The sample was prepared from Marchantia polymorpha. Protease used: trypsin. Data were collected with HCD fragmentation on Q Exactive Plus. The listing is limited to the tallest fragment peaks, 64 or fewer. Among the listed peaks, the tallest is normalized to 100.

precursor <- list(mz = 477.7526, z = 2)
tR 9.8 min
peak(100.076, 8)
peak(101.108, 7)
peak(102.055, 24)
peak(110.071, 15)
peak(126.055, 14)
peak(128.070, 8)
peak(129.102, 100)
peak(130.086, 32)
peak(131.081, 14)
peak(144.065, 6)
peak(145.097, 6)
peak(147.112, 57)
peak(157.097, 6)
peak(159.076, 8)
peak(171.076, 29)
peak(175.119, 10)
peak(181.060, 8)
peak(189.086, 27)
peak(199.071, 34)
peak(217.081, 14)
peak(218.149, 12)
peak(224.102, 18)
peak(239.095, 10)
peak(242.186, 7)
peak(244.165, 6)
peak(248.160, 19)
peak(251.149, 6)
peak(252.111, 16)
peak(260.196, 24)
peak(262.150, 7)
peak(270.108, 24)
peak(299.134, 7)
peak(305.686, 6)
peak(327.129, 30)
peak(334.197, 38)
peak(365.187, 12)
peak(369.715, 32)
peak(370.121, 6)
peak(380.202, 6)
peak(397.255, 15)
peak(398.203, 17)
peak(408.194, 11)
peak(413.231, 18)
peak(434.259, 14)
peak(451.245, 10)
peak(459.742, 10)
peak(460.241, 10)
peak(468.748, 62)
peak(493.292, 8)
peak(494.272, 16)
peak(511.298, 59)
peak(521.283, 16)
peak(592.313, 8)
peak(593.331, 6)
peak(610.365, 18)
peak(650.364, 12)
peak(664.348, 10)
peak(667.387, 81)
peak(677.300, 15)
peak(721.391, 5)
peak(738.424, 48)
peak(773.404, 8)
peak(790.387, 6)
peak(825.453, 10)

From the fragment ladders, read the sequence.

Precursor m/z = 477.7526, charge = 2+, neutral mass = 953.491 Da.

y-ion series, C-terminus onward, starting at 19.018 (water plus a proton):
y1 147.112: +128.094 = K
y2 260.196: +113.084 = L/I
y3 397.255: +137.059 = H
y4 511.298: +114.043 = N
y5 610.365: +99.067 = V
y6 667.387: +57.022 = G
y7 738.424: +71.037 = A
y8 825.453: +87.029 = S
Between the last y ion and the whole peptide (MH+): 129.04 = E

Sequence matched: ESAGVNHLK (theoretical mass 953.493 Da). These steps cannot tell L from I.

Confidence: almost certain, 99%
Ion assignments: [(101.11, "imm(K)"), (102.06, "a1"), (110.07, "imm(H)"), (129.10, "y1-H2O"), (130.09, "y1-NH3"), (131.08, "internal SA-CO"), (147.11, "y1"), (157.10, "internal GV"), (159.08, "internal SA"), (189.09, "a2"), (199.07, "b2-H2O"), (217.08, "b2"), (242.19, "y2-H2O"), (251.15, "internal HL"), (252.11, "internal NH"), (260.20, "y2"), (270.11, "b3-H2O"), (305.69, "y5^2+"), (327.13, "b4-H2O"), (334.20, "y6^2+"), (369.72, "y7^2+"), (397.26, "y3"), (413.23, "y8^2+"), (468.75, "prec-H2O^2+"), (494.27, "y4-NH3"), (511.30, "y4"), (610.37, "y5"), (650.36, "y6-NH3"), (667.39, "y6"), (677.30, "b7-H2O"), (721.39, "y7-NH3"), (738.42, "y7"), (790.39, "b8-H2O"), (825.45, "y8")]